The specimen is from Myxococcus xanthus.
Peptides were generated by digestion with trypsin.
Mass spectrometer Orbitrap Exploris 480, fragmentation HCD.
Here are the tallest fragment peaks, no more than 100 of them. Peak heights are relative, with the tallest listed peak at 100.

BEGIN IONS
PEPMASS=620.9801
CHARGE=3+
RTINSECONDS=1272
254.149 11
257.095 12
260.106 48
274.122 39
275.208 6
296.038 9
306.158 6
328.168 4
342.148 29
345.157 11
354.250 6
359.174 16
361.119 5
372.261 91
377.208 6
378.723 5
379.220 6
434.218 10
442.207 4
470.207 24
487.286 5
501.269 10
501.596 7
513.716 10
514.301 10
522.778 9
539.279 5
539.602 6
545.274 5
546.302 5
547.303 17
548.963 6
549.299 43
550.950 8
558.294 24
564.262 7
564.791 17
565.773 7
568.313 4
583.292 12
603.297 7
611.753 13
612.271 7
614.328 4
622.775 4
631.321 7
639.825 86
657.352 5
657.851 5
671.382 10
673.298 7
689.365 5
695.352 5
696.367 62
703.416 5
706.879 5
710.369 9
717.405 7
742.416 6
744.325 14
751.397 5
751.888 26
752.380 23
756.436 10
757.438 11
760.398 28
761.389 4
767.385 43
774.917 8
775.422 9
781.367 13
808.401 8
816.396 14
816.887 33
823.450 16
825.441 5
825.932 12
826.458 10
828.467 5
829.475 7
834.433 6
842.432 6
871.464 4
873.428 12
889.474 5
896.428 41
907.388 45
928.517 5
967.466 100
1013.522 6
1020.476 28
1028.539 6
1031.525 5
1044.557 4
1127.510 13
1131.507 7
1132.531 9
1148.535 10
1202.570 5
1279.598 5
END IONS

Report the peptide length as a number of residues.
It contains 16 residues.

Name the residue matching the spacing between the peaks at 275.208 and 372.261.
gap=97.053; residue=proline (P); residue mass=97.053

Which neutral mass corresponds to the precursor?
Applying (m/z − 1.00728) × 3 yields 1859.918 Da.

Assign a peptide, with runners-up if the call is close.
(pyro)-QVMQIYAATNRDDPKK 99%

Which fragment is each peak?
mz,ion
275.208,y2
342.148,b3
354.250,y3-H2O
359.174,int. VMQ
372.261,y3
470.207,b4
487.286,y4
522.778,y9(2+)
550.950,y14(3+)
558.294,y10(2+)
583.292,b5
639.825,y11(2+)
696.367,y12(2+)
751.397,y13-H2O(2+)
751.888,y13-NH3(2+)
760.398,y13(2+)
Probable co-eluting peptide: LC(cam)AEGYLQMR, charge 2, m/z 620.79; its peaks: b2 274.122, y2 306.158, b3 345.157, y3 434.218, y4 547.303, y5 710.369, y6 767.385, y7 896.428, y8 967.466